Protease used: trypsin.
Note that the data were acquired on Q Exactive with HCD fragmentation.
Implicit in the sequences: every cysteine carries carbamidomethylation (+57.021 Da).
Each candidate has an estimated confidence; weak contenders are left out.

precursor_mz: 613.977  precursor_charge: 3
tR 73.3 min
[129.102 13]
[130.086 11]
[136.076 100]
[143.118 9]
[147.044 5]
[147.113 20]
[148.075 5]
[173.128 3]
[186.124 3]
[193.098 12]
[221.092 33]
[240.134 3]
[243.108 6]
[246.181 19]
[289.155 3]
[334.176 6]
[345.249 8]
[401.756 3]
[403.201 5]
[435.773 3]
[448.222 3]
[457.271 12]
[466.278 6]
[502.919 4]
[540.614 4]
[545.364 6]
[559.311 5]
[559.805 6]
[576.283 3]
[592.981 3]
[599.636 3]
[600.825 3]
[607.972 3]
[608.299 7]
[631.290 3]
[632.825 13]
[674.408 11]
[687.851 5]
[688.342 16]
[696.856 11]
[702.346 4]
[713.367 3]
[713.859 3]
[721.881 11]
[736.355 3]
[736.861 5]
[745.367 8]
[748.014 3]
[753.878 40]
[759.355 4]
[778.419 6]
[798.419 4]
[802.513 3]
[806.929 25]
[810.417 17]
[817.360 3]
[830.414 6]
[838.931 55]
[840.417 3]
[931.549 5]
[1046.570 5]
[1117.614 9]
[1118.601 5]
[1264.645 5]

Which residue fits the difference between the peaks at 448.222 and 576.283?
Here the gap is 128.061, a match for glutamine (Q) with its residue mass of 128.059.

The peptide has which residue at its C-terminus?
Lysine, i.e. K.

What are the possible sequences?
YGLNQM[Oxidation]ADEKESLVVK - near certain

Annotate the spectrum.
147.113 → y1
246.181 → y2
345.249 → y3
173.128 → y3 2+
545.364 → y5
674.408 → y6
802.513 → y7
401.756 → y7 2+
931.549 → y8
466.278 → y8 2+
1046.570 → y9
1117.614 → y10
559.311 → y10 2+
1264.645 → y11
632.825 → y11 2+
696.856 → y12 2+
753.878 → y13 2+
502.919 → y13 3+
810.417 → y14 2+
540.614 → y14 3+
838.931 → y15 2+
221.092 → b2
334.176 → b3
448.222 → b4
576.283 → b5
129.102 → y1-H2O
130.086 → y1-NH3
457.271 → y8-H2O 2+
600.825 → y11-CH4SO 2+
687.851 → y12-H2O 2+
688.342 → y12-NH3 2+
721.881 → y13-CH4SO 2+
745.367 → y13-NH3 2+
778.419 → y14-CH4SO 2+
806.929 → y15-CH4SO 2+
830.414 → y15-NH3 2+
193.098 → a2
607.972 → precursor-H2O 3+
608.299 → precursor-NH3 3+
243.108 → internal NQ
136.076 → Y immonium